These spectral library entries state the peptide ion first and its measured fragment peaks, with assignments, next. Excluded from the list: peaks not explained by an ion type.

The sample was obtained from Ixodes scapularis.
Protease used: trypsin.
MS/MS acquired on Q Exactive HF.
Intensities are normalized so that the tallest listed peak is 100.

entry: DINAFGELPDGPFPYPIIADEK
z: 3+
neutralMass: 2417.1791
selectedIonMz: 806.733
m_z: [102.056, 120.081, 129.102, 136.076, 147.113, 201.123, 229.118, 270.107, 276.155, 343.161, 391.186, 414.197, 462.216, 510.294, 575.305, 785.447, 948.514, 1045.546]
intensity: [7, 46, 10, 38, 10, 76, 11, 15, 29, 38, 11, 12, 13, 14, 36, 100, 15, 69]
ann: ["Imm-E", "Imm-F", "y1-H2O", "Imm-Y", "y1", "a2", "b2", "internal PDG", "y2", "b3", "y3", "b4", "y4", "internal PIIAD", "y5", "y7", "y8", "y9"]
Conf.: confident, 99%

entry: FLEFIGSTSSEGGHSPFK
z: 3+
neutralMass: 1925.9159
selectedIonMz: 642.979
m_z: [110.072, 120.081, 129.103, 130.087, 147.113, 171.076, 171.113, 189.087, 217.134, 233.165, 243.134, 245.128, 249.123, 259.108, 261.160, 277.119, 294.182, 339.142, 372.194, 390.202, 391.237, 478.268, 639.297, 672.352, 711.359, 729.369, 858.402, 927.429, 945.444, 1032.476, 1133.510, 1277.584]
intensity: [2, 100, 7, 6, 5, 3, 2, 2, 2, 90, 9, 2, 17, 5, 28, 12, 2, 2, 3, 11, 15, 11, 4, 2, 2, 17, 4, 3, 10, 15, 4, 12]
ann: ["Imm-H", "Imm-F", "y1-H2O", "y1-NH3", "y1", "internal ST-H2O", "internal IG", "internal ST", "internal PF-CO", "a2", "internal LE", "internal PF", "internal EF-CO", "internal EF-H2O", "b2", "internal EF", "y2", "internal GGHS", "b3-H2O", "b3", "y3", "y4", "y13++", "y6", "y7-H2O", "y7", "y8", "y9-H2O", "y9", "y10", "y11", "y13"]
Conf.: confident, 99%

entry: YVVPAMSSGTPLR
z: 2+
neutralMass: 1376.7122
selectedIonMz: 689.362
m_z: [136.076, 141.102, 159.077, 169.097, 175.119, 197.129, 235.144, 263.139, 300.139, 368.230, 385.257, 543.324, 630.361, 717.390, 830.423, 848.430, 919.467, 998.506, 1016.521, 1115.576]
intensity: [21, 14, 1, 20, 8, 4, 63, 39, 3, 6, 2, 5, 9, 32, 2, 20, 25, 5, 100, 5]
ann: ["Imm-Y", "internal PA-CO", "internal GT", "internal PA", "y1", "internal VP", "a2", "b2", "internal PAM", "y3-NH3", "y3", "y5", "y6", "y7", "y8-H2O", "y8", "y9", "y10-H2O", "y10", "y11"]
Conf.: confident, 99%